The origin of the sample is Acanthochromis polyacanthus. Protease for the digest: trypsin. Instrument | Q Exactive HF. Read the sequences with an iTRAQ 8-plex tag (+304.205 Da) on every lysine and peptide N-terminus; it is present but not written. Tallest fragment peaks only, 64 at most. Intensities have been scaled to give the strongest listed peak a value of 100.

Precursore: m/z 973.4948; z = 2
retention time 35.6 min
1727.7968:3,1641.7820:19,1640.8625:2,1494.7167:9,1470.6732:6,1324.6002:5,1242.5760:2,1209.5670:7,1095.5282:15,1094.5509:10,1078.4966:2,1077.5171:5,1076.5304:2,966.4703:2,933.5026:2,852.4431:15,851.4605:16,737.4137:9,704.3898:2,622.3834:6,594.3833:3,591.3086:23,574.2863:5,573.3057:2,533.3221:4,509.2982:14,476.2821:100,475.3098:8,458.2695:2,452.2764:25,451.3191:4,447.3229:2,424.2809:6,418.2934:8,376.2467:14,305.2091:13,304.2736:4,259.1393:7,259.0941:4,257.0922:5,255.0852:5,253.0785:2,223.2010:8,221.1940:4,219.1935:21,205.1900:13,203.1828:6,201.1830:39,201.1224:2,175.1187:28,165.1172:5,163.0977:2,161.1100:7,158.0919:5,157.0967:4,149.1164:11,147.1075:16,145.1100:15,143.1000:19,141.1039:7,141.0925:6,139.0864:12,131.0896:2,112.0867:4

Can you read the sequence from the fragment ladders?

The precursor's neutral mass is 1944.975 Da, given m/z 973.4948 and charge 2+.

Here is the y series, read from the C-terminus and starting from water plus a proton (19.018):
y1 175.1187: +156.1009 = R
y? 476.2821: +301.1634 = an unread stretch
y? 591.3086: +115.0265 = maybe D
y? 704.3898: +113.0812 = L/I
y? 851.4605: +147.0707 = F
y? 966.4703: +115.0098 = D
y? 1209.5670: +243.0967 = a gap that fits D + Q, or E + N, or G + W (order open)
y? 1324.6002: +115.0332 = D
y? 1494.7167: +170.1165 = a gap that fits A + V, or G + L/I (order open)
End of the y ladder to MH+: 451.27 = F with the terminal +304.21

b series (read from the N-terminus; start 1.007, a proton):
b1 452.2764: +451.2691 = F with the terminal +304.21
b2 509.2982: +57.0218 = G
b3 622.3834: +113.0852 = L/I
b4 737.4137: +115.0303 = D
b5 852.4431: +115.0294 = D
b7 1095.5282: +243.0851 = a gap that fits D + Q, or E + N, or G + W (order open)

The complement of y 966.4703 lies 128.08 from b 852.4431: Q

From these steps alone: FGLDDQDFL[gap 115.0265][gap 301.1634]R. L stands for leucine or isoleucine, which have the same mass.

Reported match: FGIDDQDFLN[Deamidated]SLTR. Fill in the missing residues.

115.0265 = N[Deamidated] (calculated 115.027)
301.1634 = SLT (calculated 301.164)
Total: 1944.974 Da calculated, 1944.975 Da from the precursor.

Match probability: 0.99
Peak identities: 112.0867: Imm-R-17, 158.0919: y(1)-17, 175.1187: y(1), 201.1224: int SL, 259.1393: y(2)-17, 424.2809: a(1), 452.2764: b(1), 458.2695: y(4)-18, 476.2821: y(4), 509.2982: b(2), 573.3057: y(5)-18, 574.2863: y(5)-17, 591.3086: y(5), 594.3833: a(3), 622.3834: b(3), 704.3898: y(6), 737.4137: b(4), 851.4605: y(7), 852.4431: b(5), 966.4703: y(8), 1076.5304: y(9)-18, 1077.5171: b(7)-18, 1078.4966: b(7)-17, 1094.5509: y(9), 1095.5282: b(7), 1209.5670: y(10), 1242.5760: b(8), 1324.6002: y(11), 1494.7167: y(13)